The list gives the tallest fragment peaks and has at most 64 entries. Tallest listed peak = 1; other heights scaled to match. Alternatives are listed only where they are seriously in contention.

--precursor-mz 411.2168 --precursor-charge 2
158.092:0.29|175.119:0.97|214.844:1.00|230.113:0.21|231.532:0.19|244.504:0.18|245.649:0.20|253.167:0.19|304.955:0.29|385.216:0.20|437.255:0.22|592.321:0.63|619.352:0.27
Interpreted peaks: y1 175.12, y5 592.32, b2 230.11, y1-NH3 158.09
Likeliest peptide: TQAAQFR
Match confidence: more likely than not
Neutral mass: 820.419 Da

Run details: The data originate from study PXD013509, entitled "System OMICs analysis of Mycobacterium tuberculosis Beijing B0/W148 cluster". Sample origin: Mycobacterium tuberculosis. Recorded for this sample: material: cells; medium: Middlebrook 7H9 with OADC; extract: whole-cell lysate, in-gel trypsin digest. Proteins were cut into peptides with trypsin. The data come from Q Exactive.